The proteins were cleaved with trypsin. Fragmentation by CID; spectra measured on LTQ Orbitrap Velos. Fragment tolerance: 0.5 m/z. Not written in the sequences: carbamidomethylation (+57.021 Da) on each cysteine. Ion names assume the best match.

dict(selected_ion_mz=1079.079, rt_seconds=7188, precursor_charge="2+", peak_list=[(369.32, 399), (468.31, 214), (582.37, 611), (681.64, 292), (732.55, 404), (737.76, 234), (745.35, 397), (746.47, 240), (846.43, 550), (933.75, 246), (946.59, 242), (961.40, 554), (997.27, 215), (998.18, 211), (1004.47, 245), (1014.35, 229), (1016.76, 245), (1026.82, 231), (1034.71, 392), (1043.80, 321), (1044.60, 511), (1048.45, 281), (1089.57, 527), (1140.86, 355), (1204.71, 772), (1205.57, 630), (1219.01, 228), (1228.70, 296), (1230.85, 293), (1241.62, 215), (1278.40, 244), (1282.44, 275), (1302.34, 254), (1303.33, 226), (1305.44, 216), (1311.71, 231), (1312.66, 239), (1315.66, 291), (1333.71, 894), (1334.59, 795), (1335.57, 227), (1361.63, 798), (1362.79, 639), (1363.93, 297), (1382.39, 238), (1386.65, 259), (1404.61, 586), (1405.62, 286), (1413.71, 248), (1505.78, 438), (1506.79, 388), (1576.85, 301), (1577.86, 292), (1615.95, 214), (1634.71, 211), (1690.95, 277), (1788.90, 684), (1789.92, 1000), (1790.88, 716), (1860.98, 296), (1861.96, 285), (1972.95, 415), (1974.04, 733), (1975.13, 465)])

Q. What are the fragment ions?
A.
369.32 y3
468.31 y4
582.37 y5
745.35 y6
746.47 y6 M+1
846.43 y7
961.40 y8
1043.80 y18(2+)
1089.57 y9
1204.71 y10
1205.57 y10 M+1
1311.71 b12
1312.66 b12 M+1
1315.66 y11-H2O
1333.71 y11
1334.59 y11 M+1
1386.65 y12-H2O
1404.61 y12
1405.62 y12 M+1
1505.78 y13
1506.79 y13 M+1
1788.90 b16
1972.95 y17

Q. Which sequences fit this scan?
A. AILLLQTAEDQDTYNVAIR[+10.0083]
Certainty: secure, 99%

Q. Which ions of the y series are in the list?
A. y3, y4, y5, y6, y7, y8, y9, y10, y11, y12, y13, y17 and y18.

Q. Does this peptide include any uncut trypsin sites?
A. Count: 0.

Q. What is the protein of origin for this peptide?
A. Superkiller complex protein 3 (SKIC3, Q6PGP7), residues 1006 to 1024.